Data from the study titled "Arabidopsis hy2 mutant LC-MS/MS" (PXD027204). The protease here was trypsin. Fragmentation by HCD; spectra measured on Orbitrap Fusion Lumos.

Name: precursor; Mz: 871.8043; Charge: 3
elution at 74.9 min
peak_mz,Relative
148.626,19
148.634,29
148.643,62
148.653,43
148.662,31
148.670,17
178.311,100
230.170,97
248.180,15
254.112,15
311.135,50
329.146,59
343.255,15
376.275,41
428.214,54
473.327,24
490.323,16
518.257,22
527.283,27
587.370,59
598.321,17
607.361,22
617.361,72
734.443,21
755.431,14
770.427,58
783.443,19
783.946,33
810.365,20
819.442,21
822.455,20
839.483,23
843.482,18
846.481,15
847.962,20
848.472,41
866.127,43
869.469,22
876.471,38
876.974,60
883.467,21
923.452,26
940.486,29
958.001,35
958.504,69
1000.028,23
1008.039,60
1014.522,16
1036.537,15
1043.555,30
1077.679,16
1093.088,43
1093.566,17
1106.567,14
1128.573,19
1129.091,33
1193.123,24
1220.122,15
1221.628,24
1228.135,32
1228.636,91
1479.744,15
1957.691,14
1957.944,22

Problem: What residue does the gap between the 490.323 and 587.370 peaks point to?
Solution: Gap of 97.047 observed, consistent with residue mass 97.053 for proline (P).

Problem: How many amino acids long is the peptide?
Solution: 15 residues long.

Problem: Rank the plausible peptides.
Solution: [+229.1629]-QC[+57.0215]YELLNK[+229.1629]EENFPNK[+229.1629], 0.99

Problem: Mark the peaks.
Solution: 230.170 -> cleaved tag, 587.370 -> y(3), 866.127 -> prec-NH3+++, 376.275 -> y(1), 848.472 -> y(5), 940.486 -> b(11)++, 923.452 -> b(5), 518.257 -> b(2), 734.443 -> y(4), 883.467 -> b(10)++, 810.365 -> b(4), 1128.573 -> y(14)++, 490.323 -> y(2), 1036.537 -> b(6), 1106.567 -> y(7)

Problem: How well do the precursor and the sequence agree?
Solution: Error +1.3 ppm vs. calculated m/z 871.8032.

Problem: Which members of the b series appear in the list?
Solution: b2, b4, b5, b6, b10 and b11.

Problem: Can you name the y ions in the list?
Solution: y1, y2, y3, y4, y5, y7 and y14.

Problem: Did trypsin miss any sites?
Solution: 1 missed, following K8.